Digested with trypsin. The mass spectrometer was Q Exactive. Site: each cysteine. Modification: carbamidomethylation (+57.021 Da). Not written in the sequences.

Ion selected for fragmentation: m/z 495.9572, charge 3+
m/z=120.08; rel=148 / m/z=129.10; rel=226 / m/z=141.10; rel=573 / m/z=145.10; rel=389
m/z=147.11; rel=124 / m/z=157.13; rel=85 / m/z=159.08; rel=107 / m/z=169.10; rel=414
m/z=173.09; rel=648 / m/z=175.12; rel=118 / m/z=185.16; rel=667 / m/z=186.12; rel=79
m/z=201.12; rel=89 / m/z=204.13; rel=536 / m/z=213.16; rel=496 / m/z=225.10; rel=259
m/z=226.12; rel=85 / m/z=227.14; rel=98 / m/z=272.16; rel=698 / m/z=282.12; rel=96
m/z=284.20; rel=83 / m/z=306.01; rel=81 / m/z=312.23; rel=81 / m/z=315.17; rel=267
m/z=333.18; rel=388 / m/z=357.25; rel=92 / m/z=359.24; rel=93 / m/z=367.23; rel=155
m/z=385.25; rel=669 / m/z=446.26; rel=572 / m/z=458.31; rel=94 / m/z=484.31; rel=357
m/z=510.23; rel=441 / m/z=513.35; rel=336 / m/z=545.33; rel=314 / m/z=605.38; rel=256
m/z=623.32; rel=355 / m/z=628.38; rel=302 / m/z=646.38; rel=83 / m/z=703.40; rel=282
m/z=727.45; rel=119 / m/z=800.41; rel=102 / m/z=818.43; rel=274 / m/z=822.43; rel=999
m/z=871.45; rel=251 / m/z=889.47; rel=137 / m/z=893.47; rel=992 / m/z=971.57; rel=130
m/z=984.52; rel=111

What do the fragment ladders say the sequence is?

At charge 3+, a precursor m/z of 495.9572 gives a neutral mass of 1484.850 Da.

With water plus a proton (19.018) as the starting point, the y ladder from the C-terminus reads:
y1 147.11: +128.09 = K
y2 204.13: +57.02 = G
y3 333.18: +129.05 = E
y4 446.26: +113.08 = L/I
y5 545.33: +99.07 = V
y6 646.38: +101.05 = T
y7 703.40: +57.02 = G
y8 818.43: +115.03 = D
y9 889.47: +71.04 = A
Subtract the last y ion from the whole peptide (MH+): 596.39 = a gap of unknown composition

b ions: N-terminus first, starting mass one proton (1.007):
b2 173.09: +172.08 = a gap that may be A + T (this step gives no order)
b3 272.16: +99.07 = V
b4 385.25: +113.09 = L/I
b5 484.31: +99.06 = V

Joining the ladders at b 484.31 and y 889.47: 113.08 = L/I

What the steps support is (172.08 Da)VLVLADGTVLEGK; they leave the rest open. Any L could be I.

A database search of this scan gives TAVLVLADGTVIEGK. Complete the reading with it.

172.08: TA, 172.085 by calculation
Peptide mass: 1484.845 Da (calculated).

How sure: near certain, 99%
Assigned peaks:
147.11 y1
204.13 y2
333.18 y3
446.26 y4
545.33 y5
646.38 y6
703.40 y7
818.43 y8
889.47 y9
173.09 b2
272.16 b3
385.25 b4
484.31 b5
129.10 y1-H2O
186.12 y2-H2O
315.17 y3-H2O
800.41 y8-H2O
871.45 y9-H2O
367.23 b4-H2O
145.10 a2
357.25 a4
159.08 internal GT
185.16 internal VL-CO
201.12 internal TV
213.16 internal VL
284.20 internal AVL
312.23 internal VLV
Another precursor seems to contribute: SHGLDIVSGGTDNHLMLVDLRPK, 5+, precursor 495.66. Ions: b2 225.10, b3 282.12, y4 513.35, b6 623.32, y5 628.38, y6 727.45, y8 971.57